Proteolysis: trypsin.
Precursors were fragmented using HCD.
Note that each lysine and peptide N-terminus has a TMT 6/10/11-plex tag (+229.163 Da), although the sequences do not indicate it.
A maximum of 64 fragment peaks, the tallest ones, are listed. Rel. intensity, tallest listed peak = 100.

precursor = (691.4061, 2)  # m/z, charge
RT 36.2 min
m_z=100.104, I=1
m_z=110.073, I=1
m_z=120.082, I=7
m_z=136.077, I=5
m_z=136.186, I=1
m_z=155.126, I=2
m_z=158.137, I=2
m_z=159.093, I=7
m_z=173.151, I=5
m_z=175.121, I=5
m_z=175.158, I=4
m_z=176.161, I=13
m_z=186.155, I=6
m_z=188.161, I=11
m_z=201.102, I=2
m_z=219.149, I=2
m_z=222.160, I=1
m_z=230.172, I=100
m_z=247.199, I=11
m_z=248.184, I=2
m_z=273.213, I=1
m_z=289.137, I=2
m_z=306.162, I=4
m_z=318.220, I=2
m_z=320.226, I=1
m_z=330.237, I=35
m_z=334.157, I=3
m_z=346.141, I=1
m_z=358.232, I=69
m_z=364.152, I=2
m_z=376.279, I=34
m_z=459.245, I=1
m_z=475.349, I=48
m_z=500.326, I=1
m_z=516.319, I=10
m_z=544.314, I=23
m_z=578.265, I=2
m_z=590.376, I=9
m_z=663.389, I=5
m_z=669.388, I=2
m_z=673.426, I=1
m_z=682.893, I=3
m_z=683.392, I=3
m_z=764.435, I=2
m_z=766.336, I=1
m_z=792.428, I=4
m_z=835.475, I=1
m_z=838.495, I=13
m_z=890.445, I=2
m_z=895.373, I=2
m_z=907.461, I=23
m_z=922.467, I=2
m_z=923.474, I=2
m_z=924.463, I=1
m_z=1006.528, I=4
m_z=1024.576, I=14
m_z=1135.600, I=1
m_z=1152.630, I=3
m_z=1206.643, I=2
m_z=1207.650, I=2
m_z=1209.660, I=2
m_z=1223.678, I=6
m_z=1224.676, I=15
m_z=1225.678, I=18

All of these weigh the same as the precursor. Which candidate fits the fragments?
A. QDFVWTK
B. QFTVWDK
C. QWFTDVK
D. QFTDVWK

C; QWFTDVK.

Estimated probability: 95%
Assignments:
376.279 y1
475.349 y2
590.376 y3
838.495 y5
1024.576 y6
358.232 b1
544.314 b2
792.428 b4
907.461 b5
1006.528 b6
330.237 a1
516.319 a2
663.389 a3
764.435 a4
682.893 parent-NH3^2
306.162 int WF-CO
334.157 int WF
346.141 int FTD-H2O
364.152 int FTD
120.082 immonium F
159.093 immonium W
230.172 whole tag
683.392 parent-NH3^2 iso1